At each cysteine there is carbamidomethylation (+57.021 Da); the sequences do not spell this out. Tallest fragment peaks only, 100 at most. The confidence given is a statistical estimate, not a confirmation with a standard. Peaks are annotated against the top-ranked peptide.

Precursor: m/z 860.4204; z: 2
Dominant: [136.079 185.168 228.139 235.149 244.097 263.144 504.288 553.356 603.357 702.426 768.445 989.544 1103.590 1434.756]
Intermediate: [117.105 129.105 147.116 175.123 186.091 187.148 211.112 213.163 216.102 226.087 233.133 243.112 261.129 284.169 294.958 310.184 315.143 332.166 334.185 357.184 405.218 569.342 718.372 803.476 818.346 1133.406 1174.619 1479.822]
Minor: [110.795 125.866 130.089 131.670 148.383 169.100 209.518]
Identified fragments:
mz,ion
175.123,y1 +R
405.218,y3 +TE
504.288,y4 +V
603.357,y5 +V
702.426,y6 +V
803.476,y7 +T
989.544,y9 +EG
1103.590,y10 +N
1174.619,y11 +A
1434.756,y13 +PY
332.166,internal-PYA
136.079,immonium Y
Best hit: (ac)-DQPYANEGTVVVTER, very strong, 99%
Theoretical neutral mass: 1718.8111 Da; Intensity explained: 36%; Bonds covered: 10 of 14; From protein: Desmoglein-2 (DSG2, Q14126); Residues: 976-990

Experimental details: Material from Homo sapiens was analysed. Ions fragmented via HCD.